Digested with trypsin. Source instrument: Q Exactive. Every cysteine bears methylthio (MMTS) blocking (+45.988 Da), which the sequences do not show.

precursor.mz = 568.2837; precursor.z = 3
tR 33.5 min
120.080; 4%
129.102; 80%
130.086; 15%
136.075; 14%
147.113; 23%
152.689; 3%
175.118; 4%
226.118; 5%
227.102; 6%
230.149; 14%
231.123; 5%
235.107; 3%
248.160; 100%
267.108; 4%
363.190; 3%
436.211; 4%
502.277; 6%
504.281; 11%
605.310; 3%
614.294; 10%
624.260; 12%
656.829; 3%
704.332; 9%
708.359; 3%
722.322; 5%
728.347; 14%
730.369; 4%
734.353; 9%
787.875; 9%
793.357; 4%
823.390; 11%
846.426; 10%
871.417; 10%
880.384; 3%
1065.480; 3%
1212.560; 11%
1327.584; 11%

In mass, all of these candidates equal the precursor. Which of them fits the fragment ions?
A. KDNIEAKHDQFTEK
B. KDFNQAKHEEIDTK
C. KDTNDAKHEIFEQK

Answer: B

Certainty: near certain, 99%
Annotation:
  248.16 y2
  129.10 y1-H2O
  147.11 y1
  130.09 y1-NH3
  728.35 b12++
  230.15 y2-H2O
  871.42 y7
  614.29 b10++
  787.88 y13++
  704.33 b6
  734.35 y6
  227.10 b2-NH3
  226.12 b2-H2O
  120.08 imm. F
  267.11 int HE
  730.37 y12++
  436.21 y7++
  656.83 y11++
  605.31 y5
  363.19 y3